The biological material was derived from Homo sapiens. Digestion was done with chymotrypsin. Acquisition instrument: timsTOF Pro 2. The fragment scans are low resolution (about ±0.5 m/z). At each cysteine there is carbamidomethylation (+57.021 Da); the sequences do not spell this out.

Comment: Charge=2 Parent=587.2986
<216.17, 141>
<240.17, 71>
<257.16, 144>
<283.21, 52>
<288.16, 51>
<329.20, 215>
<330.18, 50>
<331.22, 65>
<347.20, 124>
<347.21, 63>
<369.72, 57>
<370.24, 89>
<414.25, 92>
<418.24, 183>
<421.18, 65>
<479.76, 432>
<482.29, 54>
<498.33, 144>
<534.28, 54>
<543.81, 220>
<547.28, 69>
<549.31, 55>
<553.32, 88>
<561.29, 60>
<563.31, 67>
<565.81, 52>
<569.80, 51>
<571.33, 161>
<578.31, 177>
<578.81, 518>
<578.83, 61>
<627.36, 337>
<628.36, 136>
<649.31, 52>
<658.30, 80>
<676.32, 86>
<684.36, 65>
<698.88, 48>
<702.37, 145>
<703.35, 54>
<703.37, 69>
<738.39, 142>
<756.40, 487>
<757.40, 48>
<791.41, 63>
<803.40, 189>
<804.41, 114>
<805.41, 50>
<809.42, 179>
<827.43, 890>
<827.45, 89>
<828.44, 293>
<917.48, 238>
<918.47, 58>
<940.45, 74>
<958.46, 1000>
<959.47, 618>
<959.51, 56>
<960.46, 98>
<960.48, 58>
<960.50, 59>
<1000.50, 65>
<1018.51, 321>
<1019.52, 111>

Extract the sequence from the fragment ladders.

With m/z 587.2986 and charge 2+, the precursor has a neutral mass of 1172.583 Da.

Reading the y ions from the C-terminus, with water plus a proton (19.018) as the start:
y2 257.16: +238.14 = a gap, perhaps H + T
y3 370.24: +113.08 = L/I
y4 498.33: +128.09 = K/Q
y5 627.36: +129.03 = E
y6 756.40: +129.04 = E
y7 827.43: +71.03 = A
y8 958.46: +131.03 = M
Step from the last y ion to MH+: 215.13 = a gap, perhaps K/Q + S, or N + T

The b ladder begins at 1.007 (a proton) and is read from the N-terminus:
b2 216.17: +215.16 = a gap, perhaps K/Q + S, or N + T
b3 347.20: +131.03 = M
b4 418.24: +71.04 = A
b5 547.28: +129.04 = E
b6 676.32: +129.04 = E
b7 804.41: +128.09 = K/Q
b8 917.48: +113.07 = L/I
b9 1018.51: +101.03 = T
End of the b ladder to MH+ - H2O: 137.07 = H

Sequence with mass gaps: <gap 215.16>MAEE(K/Q)LTH. Any L could be I.

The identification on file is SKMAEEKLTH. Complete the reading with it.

215.16: SK, 215.127 by calculation
The peptide's calculated mass is 1172.586 Da.

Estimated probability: 0.99
Fragment ions:
ion	m/z
y8	958.46
y7	827.43
y8 13C	959.47
y6	756.40
y8^2	479.76
y5	627.36
b9	1018.51
b8	917.48
y9^2	543.81
b3-H2O	329.20
b4	418.24
y7-H2O	809.42
p-H2O^2	578.31
y4	498.33
y2	257.16
y6-H2O	738.39
b2	216.17
y5 13C	628.36
b3	347.20
b7	804.41
b9 13C	1019.52
y7^2	414.25
y3	370.24
b6	676.32
b6-H2O	658.30
y8-H2O	940.45
b5	547.28
b9-H2O	1000.50
b8 13C	918.47
b7 13C	805.41
y6 13C	757.40